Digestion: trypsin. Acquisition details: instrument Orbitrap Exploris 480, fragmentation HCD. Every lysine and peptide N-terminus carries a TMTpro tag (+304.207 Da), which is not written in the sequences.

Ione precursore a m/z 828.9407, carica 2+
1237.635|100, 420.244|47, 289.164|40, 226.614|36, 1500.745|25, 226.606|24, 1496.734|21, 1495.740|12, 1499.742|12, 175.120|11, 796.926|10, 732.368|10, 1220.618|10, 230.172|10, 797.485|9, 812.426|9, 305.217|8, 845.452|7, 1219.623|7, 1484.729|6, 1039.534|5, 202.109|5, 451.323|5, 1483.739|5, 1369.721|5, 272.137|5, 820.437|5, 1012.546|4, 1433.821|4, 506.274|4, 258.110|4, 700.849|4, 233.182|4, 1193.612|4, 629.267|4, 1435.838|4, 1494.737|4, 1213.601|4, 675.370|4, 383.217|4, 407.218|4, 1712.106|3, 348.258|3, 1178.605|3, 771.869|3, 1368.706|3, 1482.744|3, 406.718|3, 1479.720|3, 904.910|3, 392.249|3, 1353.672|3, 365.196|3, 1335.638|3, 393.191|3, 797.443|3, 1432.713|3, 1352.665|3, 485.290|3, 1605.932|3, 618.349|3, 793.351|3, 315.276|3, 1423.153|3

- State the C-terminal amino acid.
  Arginine, written R.

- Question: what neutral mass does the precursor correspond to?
  The value is 1655.867 Da, the product of (m/z − 1.00728) and 2.

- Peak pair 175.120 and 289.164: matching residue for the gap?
  For a gap of 114.044, the match is asparagine (N), with residue mass 114.043.

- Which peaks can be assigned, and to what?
  175.120 y1 +R | 289.164 y2 +N | 732.368 y6 | 845.452 y7 +L | 1039.534 y9 +GH | 1237.635 y11 +PT | 420.244 b1 +D | 618.349 b3 +PT | 675.370 b4 +G | 812.426 b5 +H | 1012.546 b7 +LS | 1368.706 b10 +LQD | 272.137 y2-NH3 | 1219.623 y11-H2O | 1220.618 y11-NH3 | 392.249 a1 | 393.191 internal PTGH | 506.274 internal PTGHL | 305.217 cleaved tag | 1369.721 b10 M+1

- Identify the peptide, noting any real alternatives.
    DPTGHLSLQDNR - near certain, 99%

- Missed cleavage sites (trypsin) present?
  None present.

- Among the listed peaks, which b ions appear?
  b1, b3, b4, b5, b7 and b10.